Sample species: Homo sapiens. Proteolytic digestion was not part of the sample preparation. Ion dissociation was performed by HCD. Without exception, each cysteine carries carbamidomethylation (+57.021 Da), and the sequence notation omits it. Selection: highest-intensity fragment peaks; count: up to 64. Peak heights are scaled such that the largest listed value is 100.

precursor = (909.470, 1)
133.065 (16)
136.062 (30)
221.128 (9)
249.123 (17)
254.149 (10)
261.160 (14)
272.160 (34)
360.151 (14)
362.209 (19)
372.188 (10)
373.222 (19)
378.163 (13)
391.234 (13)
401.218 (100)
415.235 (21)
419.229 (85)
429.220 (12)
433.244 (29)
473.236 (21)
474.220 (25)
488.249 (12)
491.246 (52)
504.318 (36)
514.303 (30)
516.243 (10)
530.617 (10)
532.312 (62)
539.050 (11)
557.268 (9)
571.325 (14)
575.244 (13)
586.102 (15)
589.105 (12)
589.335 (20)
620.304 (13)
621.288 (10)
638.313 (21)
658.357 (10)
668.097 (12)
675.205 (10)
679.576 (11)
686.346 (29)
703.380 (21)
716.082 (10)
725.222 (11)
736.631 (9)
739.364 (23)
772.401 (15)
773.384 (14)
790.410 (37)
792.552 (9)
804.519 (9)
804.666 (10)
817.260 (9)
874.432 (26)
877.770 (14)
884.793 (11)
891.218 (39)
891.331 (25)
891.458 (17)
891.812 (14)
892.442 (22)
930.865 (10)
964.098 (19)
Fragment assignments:
m/z 378.163: y4
m/z 491.246: y5 +I
m/z 638.313: y6 +F
m/z 739.364: y7 +T
m/z 272.160: b3 +AVT
m/z 419.229: b4 +F
m/z 532.312: b5 +I
m/z 589.335: b6 +G
m/z 703.380: b7 +N
m/z 790.410: b8 +S
m/z 360.151: y4-18
m/z 473.236: y5-18
m/z 474.220: y5-17
m/z 620.304: y6-18
m/z 621.288: y6-17
m/z 401.218: b4-18
m/z 514.303: b5-18
m/z 571.325: b6-18
m/z 686.346: b7-17
m/z 772.401: b8-18
m/z 773.384: b8-17
m/z 391.234: a4
m/z 504.318: a5
m/z 891.458: precursor-18
m/z 892.442: precursor-17
m/z 221.128: int(TF-28)
m/z 249.123: int(TF)
m/z 261.160: int(FI)
m/z 362.209: int(TFI)
m/z 372.188: int(IGNS)
Match: AVTFIGNST
ID confidence: confident, 99%
Elemental formula: C40H64N10O14
Matched intensity: 62%
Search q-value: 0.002
From protein: Tubulin beta chain (TUBB, P07437)
Species: Homo sapiens
Observed mass: 908.463 Da
Residues the ladder does not order: A1-V2